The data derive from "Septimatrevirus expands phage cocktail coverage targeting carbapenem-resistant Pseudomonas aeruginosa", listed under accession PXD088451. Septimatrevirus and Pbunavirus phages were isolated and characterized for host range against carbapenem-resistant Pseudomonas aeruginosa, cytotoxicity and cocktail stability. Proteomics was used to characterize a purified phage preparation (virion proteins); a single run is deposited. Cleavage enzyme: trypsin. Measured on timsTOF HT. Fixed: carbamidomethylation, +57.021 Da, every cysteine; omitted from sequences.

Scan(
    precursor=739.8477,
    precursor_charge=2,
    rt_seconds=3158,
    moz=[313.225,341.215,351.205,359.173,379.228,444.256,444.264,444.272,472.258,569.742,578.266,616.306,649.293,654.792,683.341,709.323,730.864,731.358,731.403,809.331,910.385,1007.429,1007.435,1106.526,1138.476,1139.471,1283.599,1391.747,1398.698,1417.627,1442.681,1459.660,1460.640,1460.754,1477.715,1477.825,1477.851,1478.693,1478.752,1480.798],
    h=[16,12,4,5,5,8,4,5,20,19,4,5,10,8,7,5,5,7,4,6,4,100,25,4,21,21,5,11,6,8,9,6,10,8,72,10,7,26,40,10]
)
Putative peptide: AVGIMPTCAGCDVK [confident, 99%]
Mods: only the fixed ones | Formula: C60H103N17O20S3 | Calculated monoisotopic mass: 1477.6727 Da | Share of listed intensity explained: 48% | Bond coverage: 7 of 13 | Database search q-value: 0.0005 | From protein: Uncharacterized protein (A0A6M4B741)
Peak annotations: 1007.43 y9; 1478.69 p; 1139.47 y10 13C; 1138.48 y10; 472.26 b5; 569.74 y10++; 313.23 a4; 341.22 b4; 649.29 y6; 654.79 y12++; 809.33 y7; 444.26 a5; 578.27 y5; 910.39 y8